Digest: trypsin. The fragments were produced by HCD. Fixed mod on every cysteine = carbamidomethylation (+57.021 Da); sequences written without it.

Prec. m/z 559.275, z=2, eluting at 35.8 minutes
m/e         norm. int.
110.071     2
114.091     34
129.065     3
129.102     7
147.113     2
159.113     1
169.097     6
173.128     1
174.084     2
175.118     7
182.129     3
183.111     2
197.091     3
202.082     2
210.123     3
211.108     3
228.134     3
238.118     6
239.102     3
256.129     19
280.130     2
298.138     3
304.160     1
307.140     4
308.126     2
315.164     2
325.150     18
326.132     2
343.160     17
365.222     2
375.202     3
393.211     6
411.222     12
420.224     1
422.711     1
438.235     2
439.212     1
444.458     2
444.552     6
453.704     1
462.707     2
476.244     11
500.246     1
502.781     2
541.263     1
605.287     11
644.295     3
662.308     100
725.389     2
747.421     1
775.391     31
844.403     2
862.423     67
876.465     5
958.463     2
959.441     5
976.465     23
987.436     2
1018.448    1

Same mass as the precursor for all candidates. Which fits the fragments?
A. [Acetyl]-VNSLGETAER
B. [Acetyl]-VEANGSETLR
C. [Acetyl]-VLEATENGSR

Option A: [Acetyl]-VNSLGETAER.

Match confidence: 0.99
Identified fragments:
- 175.118: y1
- 304.160: y2
- 375.202: y3
- 476.244: y4
- 605.287: y5
- 662.308: y6
- 775.391: y7
- 862.423: y8
- 976.465: y9
- 256.129: b2
- 343.160: b3
- 644.295: y6-18
- 422.711: y8-18^2
- 958.463: y9-18
- 959.441: y9-17
- 238.118: b2-18
- 239.102: b2-17
- 325.150: b3-18
- 326.132: b3-17
- 438.235: b4-18
- 114.091: a1
- 228.134: a2
- 315.164: a3
- 202.082: int. NS